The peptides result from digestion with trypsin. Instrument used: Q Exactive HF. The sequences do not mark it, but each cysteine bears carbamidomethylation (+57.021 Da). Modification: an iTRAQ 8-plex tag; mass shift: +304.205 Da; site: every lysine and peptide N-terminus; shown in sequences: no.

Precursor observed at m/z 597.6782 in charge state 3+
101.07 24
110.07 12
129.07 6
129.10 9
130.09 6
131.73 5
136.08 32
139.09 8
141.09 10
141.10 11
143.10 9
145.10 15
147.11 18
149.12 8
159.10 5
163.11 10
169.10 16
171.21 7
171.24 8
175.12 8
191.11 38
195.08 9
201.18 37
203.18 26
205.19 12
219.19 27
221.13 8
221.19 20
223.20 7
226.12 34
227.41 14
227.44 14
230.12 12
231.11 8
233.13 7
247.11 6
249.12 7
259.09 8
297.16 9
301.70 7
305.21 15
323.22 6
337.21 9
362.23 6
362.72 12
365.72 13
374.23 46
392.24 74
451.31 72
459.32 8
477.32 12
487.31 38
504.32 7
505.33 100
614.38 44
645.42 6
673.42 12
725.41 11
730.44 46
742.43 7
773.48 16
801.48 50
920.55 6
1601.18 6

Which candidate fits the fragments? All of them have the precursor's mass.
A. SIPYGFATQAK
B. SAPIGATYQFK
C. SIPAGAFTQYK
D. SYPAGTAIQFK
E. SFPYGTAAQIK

C
Matched b and y ions stand at 3 for A, 5 for B, 8 for C, 2 for D and 2 for E.

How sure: almost certain
Ions assigned:
- 101.07: Imm-Q
- 129.07: int. AG
- 136.08: Imm-Y
- 169.10: int. PA
- 226.12: int. PAG
- 249.12: int. FT
- 297.16: int. PAGA
- 392.24: b1
- 451.31: y1
- 477.32: a2
- 487.31: b2-H2O
- 505.33: b2
- 614.38: y2
- 645.42: a4
- 673.42: b4
- 725.41: y3-NH3
- 730.44: b5
- 742.43: y3
- 773.48: a6
- 801.48: b6